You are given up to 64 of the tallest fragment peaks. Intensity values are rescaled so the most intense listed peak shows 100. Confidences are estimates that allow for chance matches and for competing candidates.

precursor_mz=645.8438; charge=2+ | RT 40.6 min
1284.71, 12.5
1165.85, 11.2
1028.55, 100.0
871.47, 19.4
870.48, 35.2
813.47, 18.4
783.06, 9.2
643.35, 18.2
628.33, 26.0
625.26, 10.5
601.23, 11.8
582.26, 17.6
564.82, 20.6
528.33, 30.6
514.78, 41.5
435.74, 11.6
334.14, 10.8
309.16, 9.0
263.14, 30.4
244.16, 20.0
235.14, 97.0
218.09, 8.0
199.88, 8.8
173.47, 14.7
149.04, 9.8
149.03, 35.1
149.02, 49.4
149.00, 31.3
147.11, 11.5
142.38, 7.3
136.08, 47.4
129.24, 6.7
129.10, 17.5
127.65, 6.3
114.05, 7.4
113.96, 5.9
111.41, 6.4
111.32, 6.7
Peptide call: YVGTGGIDQKPR 0.90
PTMs: none; Monoisotopic mass: 1289.6728 Da; Error: +0.2 ppm; Share of listed intensity explained: 51%; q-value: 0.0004; Protein's organism: Homo sapiens; Neutral mass: 1289.673 Da; Order taken from the database: Y1-V2, G3-T4, G6-I7, Q9-R12
Assigned peaks: 136.08 (Imm-Y); 235.14 (a2); 263.14 (b2); 435.74 (y8(2+)); 514.78 (y10(2+)); 528.33 (y4); 643.35 (y5); 813.47 (y7); 870.48 (y8); 1028.55 (y10)

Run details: Sample source (organism): Homo sapiens. Conditions of this sample: material: immortalized podocytes, streptavidin pulldown; treatment: BioID bait Rac1; genotype: nucleotide-free mutant. Digestion protease: trypsin. What were the spectra measured on? Orbitrap Fusion.